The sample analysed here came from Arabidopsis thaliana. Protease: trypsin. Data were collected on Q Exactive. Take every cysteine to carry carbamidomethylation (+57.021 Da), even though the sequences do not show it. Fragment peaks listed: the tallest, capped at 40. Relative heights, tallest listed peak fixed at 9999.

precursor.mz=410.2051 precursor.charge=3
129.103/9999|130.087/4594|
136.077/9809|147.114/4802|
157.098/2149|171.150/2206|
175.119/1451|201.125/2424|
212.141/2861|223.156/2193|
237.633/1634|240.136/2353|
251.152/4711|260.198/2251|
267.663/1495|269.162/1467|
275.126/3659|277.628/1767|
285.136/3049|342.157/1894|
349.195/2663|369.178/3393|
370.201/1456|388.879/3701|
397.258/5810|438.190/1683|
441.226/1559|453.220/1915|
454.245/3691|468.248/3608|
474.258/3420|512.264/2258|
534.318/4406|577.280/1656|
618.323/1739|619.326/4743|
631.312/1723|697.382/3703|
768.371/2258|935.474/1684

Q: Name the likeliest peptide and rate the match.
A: FHGVAENPTEK
Confidence: 99%

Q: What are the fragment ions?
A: 129.103: y(1)-H2O | 130.087: y(1)-NH3 | 147.114: y(1) | 237.633: y(4)++ | 285.136: b(2) | 342.157: b(3) | 369.178: b(7)-H2O++ | 441.226: b(4) | 474.258: y(4) | 512.264: b(5)

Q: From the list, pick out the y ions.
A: y1 and y4.

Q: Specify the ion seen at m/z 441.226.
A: m/z 441.226: b(4), the first 4 residues (FHGV), charge 1+.

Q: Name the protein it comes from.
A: Pyrrolidone-carboxylate peptidase (AN1_LOCUS4820, A0A654EUU9), residues 19 to 29; it is shared, with other genes numbering 2.

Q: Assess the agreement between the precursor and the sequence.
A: The error is +4.1 ppm relative to the theoretical m/z of 410.2034.